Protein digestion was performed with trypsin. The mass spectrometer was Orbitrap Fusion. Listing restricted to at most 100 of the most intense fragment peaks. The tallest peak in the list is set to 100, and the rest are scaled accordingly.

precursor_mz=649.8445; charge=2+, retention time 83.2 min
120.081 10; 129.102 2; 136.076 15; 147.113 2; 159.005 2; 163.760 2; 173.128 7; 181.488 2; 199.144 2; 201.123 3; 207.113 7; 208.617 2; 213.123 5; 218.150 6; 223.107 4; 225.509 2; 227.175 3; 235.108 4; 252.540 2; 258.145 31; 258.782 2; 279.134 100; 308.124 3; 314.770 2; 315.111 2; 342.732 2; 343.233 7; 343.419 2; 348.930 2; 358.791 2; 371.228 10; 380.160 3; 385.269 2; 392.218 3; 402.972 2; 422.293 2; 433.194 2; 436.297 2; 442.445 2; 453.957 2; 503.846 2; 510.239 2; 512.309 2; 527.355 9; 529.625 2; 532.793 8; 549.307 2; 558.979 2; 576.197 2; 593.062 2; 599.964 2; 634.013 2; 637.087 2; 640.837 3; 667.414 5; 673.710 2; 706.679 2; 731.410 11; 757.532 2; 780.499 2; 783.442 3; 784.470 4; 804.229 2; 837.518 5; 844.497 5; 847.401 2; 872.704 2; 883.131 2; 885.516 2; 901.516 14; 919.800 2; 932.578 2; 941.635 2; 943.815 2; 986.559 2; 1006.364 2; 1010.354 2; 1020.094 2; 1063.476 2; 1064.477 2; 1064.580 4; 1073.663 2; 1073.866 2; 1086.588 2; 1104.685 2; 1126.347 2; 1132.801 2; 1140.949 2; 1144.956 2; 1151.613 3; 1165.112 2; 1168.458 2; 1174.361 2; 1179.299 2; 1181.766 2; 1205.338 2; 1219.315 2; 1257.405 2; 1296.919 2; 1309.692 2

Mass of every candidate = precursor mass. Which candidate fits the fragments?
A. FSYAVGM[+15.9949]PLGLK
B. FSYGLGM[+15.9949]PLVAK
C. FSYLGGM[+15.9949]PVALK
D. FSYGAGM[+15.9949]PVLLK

Answer: B (FSYGLGM[+15.9949]PLVAK). Ion types: b and y; matched: 8 for A, 10 for B, 8 for C and 7 for D.

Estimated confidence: 0.99
Fragment ions: imm(Y) at 136.08; y(9) at 901.52; y(7) at 731.41; imm(F) at 120.08; y(5) at 527.36; y(10)++ at 532.79; a(2) at 207.11; y(2) at 218.15; y(8) at 844.50; y(7)-CH4SO at 667.41; y(9)-CH4SO at 837.52; b(2) at 235.11; y(10) at 1064.58; y(2)-NH3 at 201.12; b(3)-H2O at 380.16; y(11) at 1151.61; internal SYG at 308.12; prec-H2O++ at 640.84; y(1) at 147.11; y(1)-H2O at 129.10; y(8)-CH4SO at 780.50